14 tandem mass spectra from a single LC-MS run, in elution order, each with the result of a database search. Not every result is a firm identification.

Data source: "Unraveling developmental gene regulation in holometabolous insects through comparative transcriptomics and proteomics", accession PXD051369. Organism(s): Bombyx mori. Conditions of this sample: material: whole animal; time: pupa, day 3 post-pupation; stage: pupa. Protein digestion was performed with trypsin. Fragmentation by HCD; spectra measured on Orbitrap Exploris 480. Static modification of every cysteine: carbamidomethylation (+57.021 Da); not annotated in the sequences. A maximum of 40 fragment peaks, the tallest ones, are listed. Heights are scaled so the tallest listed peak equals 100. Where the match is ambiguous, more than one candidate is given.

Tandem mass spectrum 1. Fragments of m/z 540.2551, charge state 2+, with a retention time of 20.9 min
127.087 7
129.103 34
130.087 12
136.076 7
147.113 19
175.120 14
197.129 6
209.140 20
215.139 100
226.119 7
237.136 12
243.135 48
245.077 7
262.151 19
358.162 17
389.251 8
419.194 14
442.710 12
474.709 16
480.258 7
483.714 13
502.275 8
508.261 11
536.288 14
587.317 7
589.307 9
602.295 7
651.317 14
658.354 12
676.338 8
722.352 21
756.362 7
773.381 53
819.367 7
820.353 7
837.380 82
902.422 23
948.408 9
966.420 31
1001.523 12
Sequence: LEDADM[Oxidation]NKK
Posterior probability: 0.99
Theoretical neutral mass: 1078.4965 Da
Share of listed intensity explained: 78%
Assignments:
m/z 129.103: y1-18
m/z 130.087: y1-17
m/z 147.113: y1
m/z 215.139: a2
m/z 243.135: b2
m/z 245.077: internal ED
m/z 358.162: b3
m/z 389.251: y3
m/z 419.194: y7^2
m/z 474.709: y8-18^2
m/z 483.714: y8^2
m/z 508.261: p-64^2
m/z 536.288: y4
m/z 587.317: y5-64
m/z 651.317: y5
m/z 658.354: y6-64
m/z 722.352: y6
m/z 773.381: y7-64
m/z 819.367: y7-18
m/z 820.353: y7-17
m/z 837.380: y7
m/z 902.422: y8-64
m/z 948.408: y8-18
m/z 966.420: y8

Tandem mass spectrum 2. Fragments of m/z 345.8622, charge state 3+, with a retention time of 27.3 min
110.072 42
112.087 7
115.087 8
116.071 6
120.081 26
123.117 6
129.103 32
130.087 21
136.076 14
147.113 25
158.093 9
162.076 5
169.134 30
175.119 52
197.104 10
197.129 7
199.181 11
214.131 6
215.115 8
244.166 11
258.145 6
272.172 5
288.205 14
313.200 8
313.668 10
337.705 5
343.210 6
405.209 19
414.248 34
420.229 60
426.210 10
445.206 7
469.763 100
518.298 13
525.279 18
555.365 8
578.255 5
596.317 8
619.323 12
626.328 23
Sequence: PVGRPDAPAR
Posterior probability: 0.99
Theoretical neutral mass: 1034.5621 Da
Share of listed intensity explained: 51%
Assignments:
m/z 112.087: Imm-R-17
m/z 158.093: y1-17
m/z 169.134: a2
m/z 175.119: y1
m/z 197.129: b2
m/z 214.131: internal GR
m/z 313.200: internal VGR
m/z 313.668: y6^2
m/z 343.210: y3
m/z 414.248: y4
m/z 420.229: y8^2
m/z 426.210: internal GRPD
m/z 469.763: y9^2
m/z 626.328: y6

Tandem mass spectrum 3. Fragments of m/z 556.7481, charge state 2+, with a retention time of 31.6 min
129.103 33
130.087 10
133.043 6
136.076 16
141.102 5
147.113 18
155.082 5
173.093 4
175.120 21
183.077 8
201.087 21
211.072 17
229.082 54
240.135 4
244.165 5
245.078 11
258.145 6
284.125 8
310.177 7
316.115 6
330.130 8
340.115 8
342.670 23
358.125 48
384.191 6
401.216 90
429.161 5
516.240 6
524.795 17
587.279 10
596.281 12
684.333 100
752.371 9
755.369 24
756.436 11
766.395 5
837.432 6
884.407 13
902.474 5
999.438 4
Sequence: [Acetyl]-ADEAPADPER
Posterior probability: 0.85
Theoretical neutral mass: 1111.4782 Da
Share of listed intensity explained: 72%
Assignments:
m/z 175.120: y1
m/z 201.087: a2
m/z 211.072: b2-18
m/z 229.082: b2
m/z 240.135: internal APA
m/z 245.078: internal DE
m/z 284.125: internal PAD
m/z 316.115: internal DEA
m/z 330.130: a3
m/z 340.115: b3-18
m/z 342.670: y6^2
m/z 358.125: b3
m/z 384.191: y3-17
m/z 401.216: y3
m/z 429.161: b4
m/z 516.240: y4
m/z 587.279: y5
m/z 684.333: y6
m/z 755.369: y7
m/z 884.407: y8
m/z 999.438: y9

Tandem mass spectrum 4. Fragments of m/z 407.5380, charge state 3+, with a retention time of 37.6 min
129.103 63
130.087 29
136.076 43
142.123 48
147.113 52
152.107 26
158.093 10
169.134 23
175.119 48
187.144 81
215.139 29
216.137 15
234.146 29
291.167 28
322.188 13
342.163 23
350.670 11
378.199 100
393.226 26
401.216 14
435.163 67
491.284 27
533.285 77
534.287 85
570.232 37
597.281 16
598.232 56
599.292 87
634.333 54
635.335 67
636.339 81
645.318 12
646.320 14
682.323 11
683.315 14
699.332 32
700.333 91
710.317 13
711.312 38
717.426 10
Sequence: EGEHYIISGSK isolated at M+1
Posterior probability: 0.99
Theoretical neutral mass: 1218.5881 Da
Share of listed intensity explained: 34%
Assignments:
m/z 129.103: y1-18
m/z 130.087: y1-17
m/z 136.076: Imm-Y
m/z 147.113: y1
m/z 216.137: y2-18
m/z 234.146: y2
m/z 291.167: y3
m/z 378.199: y4
m/z 435.163: b4-18
m/z 491.284: y5
m/z 598.232: b5-18
m/z 711.312: b6-18

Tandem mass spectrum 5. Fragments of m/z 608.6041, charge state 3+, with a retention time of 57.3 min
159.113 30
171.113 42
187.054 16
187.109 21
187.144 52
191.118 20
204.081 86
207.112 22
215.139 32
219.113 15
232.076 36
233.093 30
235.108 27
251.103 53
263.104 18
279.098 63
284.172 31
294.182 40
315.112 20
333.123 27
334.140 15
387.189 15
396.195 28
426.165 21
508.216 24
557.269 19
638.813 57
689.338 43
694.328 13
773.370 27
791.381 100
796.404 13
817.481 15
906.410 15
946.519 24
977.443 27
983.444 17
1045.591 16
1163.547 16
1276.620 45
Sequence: YDFAYSVADPHTGDHK isolated at M+1
Posterior probability: 0.90
Theoretical neutral mass: 1821.7958 Da
Share of listed intensity explained: 38%
Assignments:
m/z 251.103: a2
m/z 279.098: b2
m/z 284.172: y2
m/z 334.140: internal DFA
m/z 387.189: y7-18^2
m/z 396.195: y7^2
m/z 426.165: b3
m/z 508.216: internal PHTGD
m/z 557.269: y5
m/z 694.328: y6
m/z 773.370: y7-18
m/z 791.381: y7
m/z 906.410: y8
m/z 977.443: y9
m/z 1163.547: y11

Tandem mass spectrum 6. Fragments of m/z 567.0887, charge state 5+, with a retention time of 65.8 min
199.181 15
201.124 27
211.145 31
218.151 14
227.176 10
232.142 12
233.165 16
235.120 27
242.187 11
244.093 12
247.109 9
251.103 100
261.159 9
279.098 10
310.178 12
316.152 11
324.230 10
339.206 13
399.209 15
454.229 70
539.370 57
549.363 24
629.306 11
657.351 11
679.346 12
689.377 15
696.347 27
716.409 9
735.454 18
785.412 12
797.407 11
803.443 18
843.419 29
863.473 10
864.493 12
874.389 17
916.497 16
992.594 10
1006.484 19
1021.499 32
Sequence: TVDYTADPHN[Deamidated]GFNAVVHKEPLAHVAK
Posterior probability: 0.65
Other possibilities: TVDYTADPHNGFN[Deamidated]AVVHKEPLAHVAK (prob. 0.15)
The peaks do not settle the modification site.
Assignments, assuming the first:
m/z 201.124: b2
m/z 218.151: y2
m/z 316.152: b3
m/z 689.377: y19^3
m/z 735.454: y7
m/z 864.493: y8
m/z 916.497: y17^2
m/z 992.594: y9

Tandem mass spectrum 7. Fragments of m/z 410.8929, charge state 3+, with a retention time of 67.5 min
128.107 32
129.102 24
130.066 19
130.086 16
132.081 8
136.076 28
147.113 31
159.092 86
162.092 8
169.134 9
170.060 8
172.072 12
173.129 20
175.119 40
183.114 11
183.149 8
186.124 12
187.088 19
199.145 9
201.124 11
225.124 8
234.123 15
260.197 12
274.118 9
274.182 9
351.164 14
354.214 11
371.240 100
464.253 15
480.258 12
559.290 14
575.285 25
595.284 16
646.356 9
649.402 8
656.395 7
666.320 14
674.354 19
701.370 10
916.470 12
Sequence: LSADDQEVILK
Posterior probability: 0.85
Theoretical neutral mass: 1229.6503 Da
Share of listed intensity explained: 20%
Assignments:
m/z 129.102: y1-18
m/z 130.086: y1-17
m/z 147.113: y1
m/z 173.129: a2
m/z 183.114: b2-18
m/z 201.124: b2
m/z 260.197: y2
m/z 480.258: y8^2
m/z 559.290: y10^2

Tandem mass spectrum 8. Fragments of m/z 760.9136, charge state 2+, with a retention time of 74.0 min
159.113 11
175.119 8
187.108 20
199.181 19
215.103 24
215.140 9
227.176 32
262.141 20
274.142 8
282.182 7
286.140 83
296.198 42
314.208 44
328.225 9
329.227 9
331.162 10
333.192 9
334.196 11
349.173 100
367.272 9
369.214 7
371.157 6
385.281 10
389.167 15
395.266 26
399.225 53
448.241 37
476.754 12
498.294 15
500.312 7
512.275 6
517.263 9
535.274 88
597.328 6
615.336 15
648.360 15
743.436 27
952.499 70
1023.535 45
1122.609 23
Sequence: [Formyl]-SVALVAPSAVSHQAR
Posterior probability: 0.25
Other possibilities: S[Formyl]VALVAPSAVSHQAR (prob. 0.10)
The peaks do not settle the modification site.
Assignments, assuming the first:
m/z 175.119: y1
m/z 187.108: a2
m/z 215.103: b2
m/z 286.140: b3
m/z 399.225: b4
m/z 476.754: y9^2
m/z 498.294: b5
m/z 512.275: y10^2
m/z 952.499: y9
m/z 1023.535: y10
m/z 1122.609: y11

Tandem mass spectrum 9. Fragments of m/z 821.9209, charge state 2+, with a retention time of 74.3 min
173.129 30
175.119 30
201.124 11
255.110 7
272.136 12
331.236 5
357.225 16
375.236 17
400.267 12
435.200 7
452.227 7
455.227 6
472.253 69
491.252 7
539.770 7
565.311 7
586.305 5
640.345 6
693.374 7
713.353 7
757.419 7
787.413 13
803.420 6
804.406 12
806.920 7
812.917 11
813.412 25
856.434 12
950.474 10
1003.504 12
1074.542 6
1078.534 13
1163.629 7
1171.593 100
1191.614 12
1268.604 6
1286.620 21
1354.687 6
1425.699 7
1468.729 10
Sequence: SLRDPAFYQLYNR
Posterior probability: 0.99
Theoretical neutral mass: 1641.8263 Da
Share of listed intensity explained: 86%
Assignments:
m/z 173.129: a2
m/z 175.119: y1
m/z 201.124: b2
m/z 272.136: y2-17
m/z 357.225: b3
m/z 435.200: y3-17
m/z 452.227: y3
m/z 455.227: b4-17
m/z 472.253: b4
m/z 539.770: b9^2
m/z 565.311: y4
m/z 586.305: y9^2
m/z 640.345: b6
m/z 693.374: y5
m/z 713.353: y11-17^2
m/z 787.413: b7
m/z 812.917: p-18^2
m/z 813.412: p-17^2
m/z 856.434: y6
m/z 950.474: b8
m/z 1003.504: y7
m/z 1074.542: y8
m/z 1078.534: b9
m/z 1163.629: a10
m/z 1171.593: y9
m/z 1191.614: b10
m/z 1268.604: y10-18
m/z 1286.620: y10
m/z 1354.687: b11
m/z 1425.699: y11-17
m/z 1468.729: b12

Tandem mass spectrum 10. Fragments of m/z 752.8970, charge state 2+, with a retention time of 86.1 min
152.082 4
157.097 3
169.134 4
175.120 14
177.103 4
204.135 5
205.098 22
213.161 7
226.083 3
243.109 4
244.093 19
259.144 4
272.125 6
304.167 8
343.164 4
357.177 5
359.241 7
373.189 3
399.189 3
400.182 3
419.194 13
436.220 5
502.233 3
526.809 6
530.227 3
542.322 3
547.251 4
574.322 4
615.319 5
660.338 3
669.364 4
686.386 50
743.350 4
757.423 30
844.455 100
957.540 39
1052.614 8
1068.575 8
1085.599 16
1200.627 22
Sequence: FGVDQLSAPTEAIR isolated at M+1
Posterior probability: 0.99
Theoretical neutral mass: 1502.7729 Da
Share of listed intensity explained: 84%
Assignments:
m/z 157.097: internal GV
m/z 175.120: y1
m/z 177.103: a2
m/z 205.098: b2
m/z 244.093: internal DQ
m/z 272.125: internal GVD
m/z 304.167: b3
m/z 343.164: internal VDQ
m/z 357.177: internal DQL
m/z 359.241: y3
m/z 399.189: internal APTE
m/z 400.182: internal GVDQ
m/z 419.194: b4
m/z 530.227: b5-17
m/z 547.251: b5
m/z 660.338: b6
m/z 669.364: y6-17
m/z 686.386: y6
m/z 757.423: y7
m/z 844.455: y8
m/z 957.540: y9
m/z 1068.575: y10-17
m/z 1085.599: y10
m/z 1200.627: y11

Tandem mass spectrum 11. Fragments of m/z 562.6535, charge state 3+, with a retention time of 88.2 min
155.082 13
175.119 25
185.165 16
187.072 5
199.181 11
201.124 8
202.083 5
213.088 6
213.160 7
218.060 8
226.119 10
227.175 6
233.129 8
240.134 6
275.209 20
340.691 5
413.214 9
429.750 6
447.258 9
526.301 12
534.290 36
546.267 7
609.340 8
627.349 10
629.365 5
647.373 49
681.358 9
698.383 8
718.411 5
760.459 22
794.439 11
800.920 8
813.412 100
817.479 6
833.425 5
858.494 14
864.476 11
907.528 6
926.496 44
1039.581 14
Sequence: [Acetyl]-RVDITADIILSGDKK
Posterior probability: 0.75
Assignments:
m/z 187.072: internal AD
m/z 199.181: internal II-28
m/z 201.124: internal LS
m/z 227.175: internal II
m/z 275.209: y2
m/z 340.691: b6-18^2
m/z 413.214: b3
m/z 447.258: y4
m/z 526.301: b4
m/z 534.290: y5
m/z 609.340: b5-18
m/z 627.349: b5
m/z 629.365: y6-18
m/z 647.373: y6
m/z 681.358: b6-17
m/z 698.383: b6
m/z 760.459: y7
m/z 813.412: b7
m/z 926.496: b8
m/z 1039.581: b9

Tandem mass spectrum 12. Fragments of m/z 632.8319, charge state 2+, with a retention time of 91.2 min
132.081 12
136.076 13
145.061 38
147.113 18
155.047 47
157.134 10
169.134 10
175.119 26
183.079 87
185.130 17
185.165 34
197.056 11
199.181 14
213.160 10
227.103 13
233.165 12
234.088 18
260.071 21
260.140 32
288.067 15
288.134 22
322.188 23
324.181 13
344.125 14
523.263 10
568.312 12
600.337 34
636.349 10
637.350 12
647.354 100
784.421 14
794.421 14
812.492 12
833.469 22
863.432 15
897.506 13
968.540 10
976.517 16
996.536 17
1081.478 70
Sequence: TWLSICNLEK isolated at M+1
Posterior probability: 0.35
Assignments:
m/z 147.113: y1
m/z 260.140: a2
m/z 288.134: b2
m/z 863.432: y7
m/z 976.517: y8

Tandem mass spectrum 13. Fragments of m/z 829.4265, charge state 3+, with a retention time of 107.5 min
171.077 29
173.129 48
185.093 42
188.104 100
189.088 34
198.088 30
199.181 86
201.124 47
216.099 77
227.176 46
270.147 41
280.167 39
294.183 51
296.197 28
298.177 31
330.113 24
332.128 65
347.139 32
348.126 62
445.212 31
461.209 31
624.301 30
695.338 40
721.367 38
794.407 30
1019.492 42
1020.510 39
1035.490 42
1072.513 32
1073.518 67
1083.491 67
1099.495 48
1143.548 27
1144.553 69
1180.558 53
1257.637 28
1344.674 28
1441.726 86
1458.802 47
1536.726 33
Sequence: STVTSIDWHPNNILLVAGSADFK isolated at M+1
Posterior probability: 0.40
Other possibilities: STVTSIDWHPNN[Deamidated]ILLVAGSADFK (prob. 0.15); STVTSIDWHPN[Deamidated]NILLVAGSADFK (prob. 0.10)
Assignments, assuming the first:
m/z 171.077: b2-18
m/z 189.088: b2
m/z 270.147: b3-18
m/z 294.183: y2
m/z 624.301: y6
m/z 695.338: y7
m/z 794.407: y8
m/z 1458.802: y14

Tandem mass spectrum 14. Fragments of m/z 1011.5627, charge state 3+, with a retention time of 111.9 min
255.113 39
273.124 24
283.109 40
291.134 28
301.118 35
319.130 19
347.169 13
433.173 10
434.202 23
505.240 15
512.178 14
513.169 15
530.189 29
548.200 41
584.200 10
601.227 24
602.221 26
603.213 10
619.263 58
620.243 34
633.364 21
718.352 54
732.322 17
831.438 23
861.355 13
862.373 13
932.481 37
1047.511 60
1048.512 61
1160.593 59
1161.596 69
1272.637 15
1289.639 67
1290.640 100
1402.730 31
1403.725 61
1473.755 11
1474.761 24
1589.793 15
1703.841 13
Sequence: not identified